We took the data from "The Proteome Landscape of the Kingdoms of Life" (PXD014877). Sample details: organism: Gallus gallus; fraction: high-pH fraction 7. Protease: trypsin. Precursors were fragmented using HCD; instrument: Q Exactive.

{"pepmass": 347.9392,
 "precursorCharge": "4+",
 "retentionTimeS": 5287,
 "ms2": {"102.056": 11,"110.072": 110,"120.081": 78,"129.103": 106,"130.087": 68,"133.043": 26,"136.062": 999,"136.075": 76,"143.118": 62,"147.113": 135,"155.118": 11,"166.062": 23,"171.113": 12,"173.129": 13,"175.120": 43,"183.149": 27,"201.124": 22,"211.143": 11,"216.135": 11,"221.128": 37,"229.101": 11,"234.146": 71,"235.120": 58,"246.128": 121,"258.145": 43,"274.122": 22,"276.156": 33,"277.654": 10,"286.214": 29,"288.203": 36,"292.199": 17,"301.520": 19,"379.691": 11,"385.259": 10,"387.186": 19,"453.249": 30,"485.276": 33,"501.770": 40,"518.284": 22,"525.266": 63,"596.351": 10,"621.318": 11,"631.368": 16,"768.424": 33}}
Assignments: 102.056 [imm. E], 110.072 [imm. H], 129.103 [y(1)-H2O], 130.087 [y(1)-NH3], 133.043 [imm. C(cam)], 147.113 [y(1)], 246.128 [a(2)], 258.145 [y(2)-H2O], 274.122 [b(2)], 276.156 [y(2)], 379.691 [b(6)++], 387.186 [y(3)-H2O], 453.249 [y(7)++], 501.770 [y(8)++], 518.284 [y(4)], 621.318 [b(5)], 631.368 [y(5)], 768.424 [y(6)]
Peptide: LC[+57.0215]LPHHILEEK (99%)
PTMs: carbamidomethylation on C2 | Molecular formula: C62H101N17O17S | Monoisotopic mass: 1387.7282 Da | Backbone bonds with an ion: 8 of 10 | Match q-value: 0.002 | Order not shown by the fragments: L1-C2, L8-E9